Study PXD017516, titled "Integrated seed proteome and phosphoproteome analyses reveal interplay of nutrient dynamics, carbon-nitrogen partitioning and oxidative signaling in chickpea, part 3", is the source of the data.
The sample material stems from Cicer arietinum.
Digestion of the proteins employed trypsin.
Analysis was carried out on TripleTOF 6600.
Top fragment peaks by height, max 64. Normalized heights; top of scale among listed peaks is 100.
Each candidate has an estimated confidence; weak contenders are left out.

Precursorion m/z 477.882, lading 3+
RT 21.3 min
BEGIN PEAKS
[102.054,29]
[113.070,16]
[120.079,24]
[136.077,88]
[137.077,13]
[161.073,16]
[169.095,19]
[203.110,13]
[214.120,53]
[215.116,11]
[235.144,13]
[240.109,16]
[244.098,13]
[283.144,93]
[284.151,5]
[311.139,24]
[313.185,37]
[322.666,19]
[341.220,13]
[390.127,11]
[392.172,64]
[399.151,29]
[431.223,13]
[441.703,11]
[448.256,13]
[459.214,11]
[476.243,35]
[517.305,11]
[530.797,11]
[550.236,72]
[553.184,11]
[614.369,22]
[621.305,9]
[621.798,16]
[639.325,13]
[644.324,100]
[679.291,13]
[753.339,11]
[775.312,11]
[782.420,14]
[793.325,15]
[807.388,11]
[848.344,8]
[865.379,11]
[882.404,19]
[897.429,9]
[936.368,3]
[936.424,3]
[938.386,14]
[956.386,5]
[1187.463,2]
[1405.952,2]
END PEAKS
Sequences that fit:
1. VNVYYNEASC(cam)GR - 0.99
Formula: C60H90N18O21S | Calculated monoisotopic mass: 1430.6249 Da | Cleavages seen: 8 of 11
Matched peaks:
immonium E: 102.054
immonium Y: 136.077
b2: 214.120
y2-NH3: 215.116
y4++: 240.109
b3: 313.185
y3: 392.172
a4: 448.256
b4: 476.243
y5: 550.236
b5-H2O: 621.305
b5: 639.325
y6: 679.291
y7-H2O: 775.312
y7: 793.325
b7-NH3: 865.379
b7: 882.404
b8-NH3: 936.424
y8-H2O: 938.386
y8: 956.386